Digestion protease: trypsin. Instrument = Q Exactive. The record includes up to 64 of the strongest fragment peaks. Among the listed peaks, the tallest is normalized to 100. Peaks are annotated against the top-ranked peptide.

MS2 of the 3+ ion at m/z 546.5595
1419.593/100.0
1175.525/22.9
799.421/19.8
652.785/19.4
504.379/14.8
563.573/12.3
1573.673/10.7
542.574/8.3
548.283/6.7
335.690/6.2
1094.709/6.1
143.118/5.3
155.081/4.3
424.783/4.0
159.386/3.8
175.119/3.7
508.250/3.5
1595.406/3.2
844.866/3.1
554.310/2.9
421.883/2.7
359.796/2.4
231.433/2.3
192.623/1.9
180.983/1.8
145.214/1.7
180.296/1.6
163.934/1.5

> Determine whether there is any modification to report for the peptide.
Yes. On the peptide: oxidation on M2 and carbamidomethylation on C5.

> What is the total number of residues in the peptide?
The peptide has 14 residues.

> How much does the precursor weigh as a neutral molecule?
1636.657 Da, which is the difference m/z − 1.00728 multiplied by 3.

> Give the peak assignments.
y1 +R: 175.119
y6(2+): 335.690
y7 +E: 799.421
y9(2+) +TD: 508.250
y10 +C[Carbamidomethyl]: 1175.525
y11(2+) +E: 652.785
y12 +D: 1419.593
b2-CH4SO: 155.081

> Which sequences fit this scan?
AM[Oxidation]DEC[Carbamidomethyl]TDEGGRPQR
Confidence in the match: 99%

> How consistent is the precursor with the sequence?
-0.2 ppm, based on a calculated m/z of 546.5596.

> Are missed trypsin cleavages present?
No missed sites.

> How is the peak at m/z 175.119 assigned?
It is y1 at m/z 175.119: the last residue (R), charge 1+.